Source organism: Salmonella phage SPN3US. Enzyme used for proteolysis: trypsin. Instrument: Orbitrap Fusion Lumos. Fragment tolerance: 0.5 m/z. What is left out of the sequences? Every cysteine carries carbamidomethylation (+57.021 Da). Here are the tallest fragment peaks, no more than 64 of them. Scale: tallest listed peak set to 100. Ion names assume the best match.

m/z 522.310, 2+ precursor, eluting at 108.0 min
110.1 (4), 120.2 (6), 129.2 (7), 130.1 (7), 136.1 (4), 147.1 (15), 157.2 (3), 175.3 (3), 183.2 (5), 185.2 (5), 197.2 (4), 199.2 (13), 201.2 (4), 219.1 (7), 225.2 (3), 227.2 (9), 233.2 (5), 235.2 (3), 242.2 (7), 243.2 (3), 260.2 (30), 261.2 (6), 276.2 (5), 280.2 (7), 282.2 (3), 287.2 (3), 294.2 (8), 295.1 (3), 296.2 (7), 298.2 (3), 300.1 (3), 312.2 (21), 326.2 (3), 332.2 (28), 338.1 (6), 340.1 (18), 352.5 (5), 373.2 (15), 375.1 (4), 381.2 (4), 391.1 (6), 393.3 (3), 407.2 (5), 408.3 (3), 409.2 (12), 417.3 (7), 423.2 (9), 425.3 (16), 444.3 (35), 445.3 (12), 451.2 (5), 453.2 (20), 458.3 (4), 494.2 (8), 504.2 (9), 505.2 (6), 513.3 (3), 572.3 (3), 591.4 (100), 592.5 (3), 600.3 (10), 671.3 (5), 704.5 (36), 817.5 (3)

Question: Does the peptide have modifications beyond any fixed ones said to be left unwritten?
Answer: Yes, list cyclisation to pyroglutamate on the N-terminus.

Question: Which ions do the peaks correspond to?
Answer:
- 147.1: y(1) +K
- 260.2: y(2) +L
- 373.2: y(3) +I
- 444.3: y(4) +A
- 591.4: y(5) +F
- 296.2: y(5)^2
- 704.5: y(6) +I
- 817.5: y(7) +I
- 409.2: y(7)^2
- 227.2: b(2) +[Gln->pyro-Glu]-QD
- 340.1: b(3) +I
- 453.2: b(4) +I
- 600.3: b(5) +F
- 671.3: b(6) +A
- 129.2: y(1)-H2O
- 130.1: y(1)-NH3
- 242.2: y(2)-H2O
- 312.2: a(3)
- 425.3: a(4)
- 572.3: a(5)
- 120.2: imm. F
- 445.3: y(4) M+1
- 592.5: y(5) M+1

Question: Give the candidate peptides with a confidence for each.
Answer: [Gln->pyro-Glu]-QDIIFAILK [99%]